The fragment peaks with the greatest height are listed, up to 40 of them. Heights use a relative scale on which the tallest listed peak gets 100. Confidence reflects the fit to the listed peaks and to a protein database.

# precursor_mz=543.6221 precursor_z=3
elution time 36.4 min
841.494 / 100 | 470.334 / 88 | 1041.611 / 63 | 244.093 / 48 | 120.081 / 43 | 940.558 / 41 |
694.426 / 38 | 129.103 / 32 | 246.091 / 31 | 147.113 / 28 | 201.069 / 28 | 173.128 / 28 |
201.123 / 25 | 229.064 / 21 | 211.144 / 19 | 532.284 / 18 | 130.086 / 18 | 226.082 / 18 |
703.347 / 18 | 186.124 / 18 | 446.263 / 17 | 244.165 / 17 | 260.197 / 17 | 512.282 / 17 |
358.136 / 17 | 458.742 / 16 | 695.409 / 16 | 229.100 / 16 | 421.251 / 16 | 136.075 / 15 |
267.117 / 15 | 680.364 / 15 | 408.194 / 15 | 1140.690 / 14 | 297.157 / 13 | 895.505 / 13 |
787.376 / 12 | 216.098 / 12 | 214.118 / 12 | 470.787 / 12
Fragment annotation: 120.081 (F immonium), 129.103 (y1-H2O), 130.086 (y1-NH3), 147.113 (y1), 173.128 (internal VT-CO), 186.124 (internal NV-CO), 201.123 (internal VT), 211.144 (internal PL), 214.118 (internal NV), 216.098 (internal NE-CO), 226.082 (internal NE-H2O), 229.064 (b2-NH3), 244.093 (internal NE), 246.091 (b2), 260.197 (y2), 358.136 (internal NEN), 421.251 (y7^2), 470.334 (y4), 470.787 (y8^2), 694.426 (y6), 841.494 (y7), 940.558 (y8), 1041.611 (y9)
Top candidate: MNENVTVFSHPLIK
Conf.: 0.99
Mods: none
Molecular formula: C73H117N19O21S
Monoisotopic mass: 1627.8392 Da
Mass error: +3.2 ppm
Share of listed intensity explained: 73%
Stretches of unproven order: M1-N2, E3-V5, S9-H10, P11-L12

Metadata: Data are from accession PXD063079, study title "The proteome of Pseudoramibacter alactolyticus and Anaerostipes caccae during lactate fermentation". Species listed for the study: Anaerostipes caccae and Pseudoramibacter alactolyticus. Recorded for this sample: material: cells; time: mid-exponential phase. Proteins were digested with trypsin. Mass spectrometer: Q Exactive. Fragmentation method: HCD.